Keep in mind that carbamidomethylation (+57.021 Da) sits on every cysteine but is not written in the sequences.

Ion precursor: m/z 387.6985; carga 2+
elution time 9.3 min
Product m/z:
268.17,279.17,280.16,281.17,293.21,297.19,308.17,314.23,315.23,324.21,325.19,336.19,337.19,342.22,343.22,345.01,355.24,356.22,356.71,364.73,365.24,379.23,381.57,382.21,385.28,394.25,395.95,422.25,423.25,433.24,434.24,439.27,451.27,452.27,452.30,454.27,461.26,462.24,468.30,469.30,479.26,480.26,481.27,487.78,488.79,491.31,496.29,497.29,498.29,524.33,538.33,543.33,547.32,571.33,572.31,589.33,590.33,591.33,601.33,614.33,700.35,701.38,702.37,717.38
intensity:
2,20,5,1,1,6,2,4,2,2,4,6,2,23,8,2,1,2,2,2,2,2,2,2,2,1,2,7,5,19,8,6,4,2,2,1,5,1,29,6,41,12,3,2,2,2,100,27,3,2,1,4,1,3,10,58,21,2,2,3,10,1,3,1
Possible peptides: {"GQRPGPY": 0.99}
PTMs: none | Chemical formula: C34H51N11O10 | Calculated monoisotopic mass: 773.3820 Da | Taxon: Homo sapiens | Residues whose order the peaks leave open: G1-Q2, P6-Y7
Fragment ions: 279.17 = y2, 336.19 = y3, 433.24 = y4, 589.33 = y5, 342.22 = b3, 439.27 = b4, 496.29 = b5, 571.33 = y5-H2O, 572.31 = y5-NH3, 700.35 = y6-NH3, 324.21 = b3-H2O, 325.19 = b3-NH3, 422.25 = b4-NH3, 479.26 = b5-NH3, 314.23 = a3, 468.30 = a5, 434.24 = y4 iso1, 480.26 = b5-NH3 iso1, 497.29 = b5 iso1, 590.33 = y5 iso1, 701.38 = y6-NH3 iso1

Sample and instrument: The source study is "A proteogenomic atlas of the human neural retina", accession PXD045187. Origin (species): Homo sapiens. Enzyme used for proteolysis: chymotrypsin. Spectra from timsTOF Pro 2. Fragment tolerance: 0.5 m/z.